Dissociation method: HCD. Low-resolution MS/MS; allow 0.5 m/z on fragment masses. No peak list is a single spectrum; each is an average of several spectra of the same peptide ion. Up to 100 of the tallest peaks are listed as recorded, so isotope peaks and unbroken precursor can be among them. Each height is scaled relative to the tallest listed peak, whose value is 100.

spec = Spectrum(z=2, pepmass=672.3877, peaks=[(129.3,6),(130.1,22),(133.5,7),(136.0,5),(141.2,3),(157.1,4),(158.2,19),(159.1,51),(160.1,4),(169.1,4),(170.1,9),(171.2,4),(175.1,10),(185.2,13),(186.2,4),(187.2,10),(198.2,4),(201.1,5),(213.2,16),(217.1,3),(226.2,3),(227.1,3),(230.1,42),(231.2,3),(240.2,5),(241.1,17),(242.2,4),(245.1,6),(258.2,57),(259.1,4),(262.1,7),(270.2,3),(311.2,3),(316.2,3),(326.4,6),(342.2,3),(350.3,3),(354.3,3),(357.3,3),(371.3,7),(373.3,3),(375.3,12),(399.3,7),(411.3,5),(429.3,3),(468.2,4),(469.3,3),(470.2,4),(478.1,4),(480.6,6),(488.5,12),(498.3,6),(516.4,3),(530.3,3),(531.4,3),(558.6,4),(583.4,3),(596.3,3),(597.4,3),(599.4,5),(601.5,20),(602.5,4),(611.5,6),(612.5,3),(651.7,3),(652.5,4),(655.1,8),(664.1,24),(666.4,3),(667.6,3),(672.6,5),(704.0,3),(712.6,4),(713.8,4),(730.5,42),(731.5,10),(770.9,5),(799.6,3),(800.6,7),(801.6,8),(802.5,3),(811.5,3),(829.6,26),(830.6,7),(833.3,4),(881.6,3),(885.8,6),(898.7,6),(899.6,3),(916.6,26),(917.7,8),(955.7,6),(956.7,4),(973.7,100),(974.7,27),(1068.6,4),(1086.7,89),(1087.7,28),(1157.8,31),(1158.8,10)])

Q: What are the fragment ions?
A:
175.1	y1
375.3	y3
488.5	y4
601.5	y5
730.5	y6
829.6	y7
916.6	y8
973.7	y9
1086.7	y10
1157.8	y11
258.2	b2
371.3	b3
158.2	y1-NH3
583.4	y5-H2O
712.6	y6-H2O
955.7	y9-H2O
240.2	b2-H2O
596.3	b6-H2O
230.1	a2
602.5	y5 isotope
731.5	y6 isotope
830.6	y7 isotope
917.7	y8 isotope
974.7	y9 isotope
1087.7	y10 isotope
1158.8	y11 isotope

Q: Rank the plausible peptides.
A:
* WALGSVEILLSR | secure

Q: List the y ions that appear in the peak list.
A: y1, y3, y4, y5, y6, y7, y8, y9, y10 and y11.